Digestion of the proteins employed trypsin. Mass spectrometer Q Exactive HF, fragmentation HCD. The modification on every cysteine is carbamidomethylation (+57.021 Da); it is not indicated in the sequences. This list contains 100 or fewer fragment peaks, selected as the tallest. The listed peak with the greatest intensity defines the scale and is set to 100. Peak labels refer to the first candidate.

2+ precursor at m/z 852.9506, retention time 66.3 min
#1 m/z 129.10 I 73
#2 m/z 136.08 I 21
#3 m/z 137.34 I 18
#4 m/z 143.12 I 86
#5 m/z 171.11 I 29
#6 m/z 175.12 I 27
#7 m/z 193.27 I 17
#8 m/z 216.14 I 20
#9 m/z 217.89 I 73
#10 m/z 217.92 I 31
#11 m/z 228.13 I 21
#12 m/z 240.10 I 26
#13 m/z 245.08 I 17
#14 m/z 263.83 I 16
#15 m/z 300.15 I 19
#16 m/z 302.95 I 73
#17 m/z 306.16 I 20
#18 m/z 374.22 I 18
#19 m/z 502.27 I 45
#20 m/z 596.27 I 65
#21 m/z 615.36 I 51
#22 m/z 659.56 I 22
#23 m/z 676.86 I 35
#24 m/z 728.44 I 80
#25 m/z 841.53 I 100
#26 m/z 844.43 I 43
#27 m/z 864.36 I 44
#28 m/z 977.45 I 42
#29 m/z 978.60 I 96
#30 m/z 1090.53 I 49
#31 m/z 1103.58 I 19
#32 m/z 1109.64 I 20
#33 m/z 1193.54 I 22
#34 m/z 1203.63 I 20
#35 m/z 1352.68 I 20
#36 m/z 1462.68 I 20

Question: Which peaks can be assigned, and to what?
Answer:
y7	841.53
y8	978.60
y6	728.44
b5	596.27
y5	615.36
b9	1090.53
y4	502.27
b7	864.36
precursor-NH3^2	844.43
b8	977.45
y11^2	676.86
y1	175.12
b2	240.10
int IN	228.13
b10	1203.63
y3	374.22

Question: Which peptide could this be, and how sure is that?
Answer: (pyro)-QQINEMHLLIQQAR (almost certain)

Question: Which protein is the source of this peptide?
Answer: Exosome complex component 10 (EXOSC10, Q01780), residues 564 to 577.

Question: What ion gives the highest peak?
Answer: m/z 841.53 is labelled y7, which refers to the last 7 residues (LLIQQAR), charge 1+.